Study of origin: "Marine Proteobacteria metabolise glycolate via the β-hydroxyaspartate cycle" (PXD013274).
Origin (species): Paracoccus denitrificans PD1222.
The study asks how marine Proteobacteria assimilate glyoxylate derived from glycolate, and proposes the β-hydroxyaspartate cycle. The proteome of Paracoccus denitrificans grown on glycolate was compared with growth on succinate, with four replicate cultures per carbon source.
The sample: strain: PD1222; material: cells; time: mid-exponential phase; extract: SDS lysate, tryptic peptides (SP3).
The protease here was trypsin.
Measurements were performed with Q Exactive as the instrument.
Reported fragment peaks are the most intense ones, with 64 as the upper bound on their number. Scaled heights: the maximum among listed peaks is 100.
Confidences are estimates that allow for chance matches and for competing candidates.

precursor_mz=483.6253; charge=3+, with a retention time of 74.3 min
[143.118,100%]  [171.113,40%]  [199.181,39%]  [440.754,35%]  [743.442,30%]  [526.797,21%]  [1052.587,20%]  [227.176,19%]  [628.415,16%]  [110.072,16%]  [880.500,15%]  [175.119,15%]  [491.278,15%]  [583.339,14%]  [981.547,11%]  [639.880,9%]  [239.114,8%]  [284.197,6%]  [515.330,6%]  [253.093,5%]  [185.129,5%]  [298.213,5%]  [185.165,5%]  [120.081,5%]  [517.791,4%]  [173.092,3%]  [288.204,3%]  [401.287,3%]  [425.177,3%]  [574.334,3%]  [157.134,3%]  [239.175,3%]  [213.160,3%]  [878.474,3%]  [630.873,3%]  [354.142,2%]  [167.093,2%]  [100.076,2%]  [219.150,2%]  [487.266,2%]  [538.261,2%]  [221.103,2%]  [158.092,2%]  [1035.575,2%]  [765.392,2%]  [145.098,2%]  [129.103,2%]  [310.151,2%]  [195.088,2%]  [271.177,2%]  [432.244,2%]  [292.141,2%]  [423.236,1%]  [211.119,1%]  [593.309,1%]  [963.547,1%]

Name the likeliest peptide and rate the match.
AVLIATHDLNLIR
Posterior probability: 0.99

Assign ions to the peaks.
110.072 H immonium, 143.118 a2, 145.098 int(AT-CO), 157.134 int(IA-CO), 158.092 y1-NH3, 171.113 b2, 173.092 int(AT), 175.119 y1, 185.129 int(IA), 185.165 int(VL-CO), 199.181 int(LI-CO), 211.119 int(TH-CO), 213.160 int(VL), 221.103 int(TH-H2O), 227.176 int(LI), 239.114 int(TH), 253.093 int(HD), 271.177 y2-NH3, 284.197 b3, 288.204 y2, 292.141 int(ATH-H2O), 298.213 int(LIA), 310.151 int(ATH), 354.142 int(THD), 401.287 y3, 423.236 int(IATH), 425.177 int(ATHD), 432.244 y7-NH3++, 440.754 y7++, 491.278 y8++, 515.330 y4, 517.791 y9-H2O++, 526.797 y9++, 574.334 y10-H2O++, 583.339 y10++, 628.415 y5, 630.873 y11-H2O++, 639.880 y11++, 743.442 y6, 880.500 y7, 963.547 y8-H2O, 981.547 y8, 1052.587 y9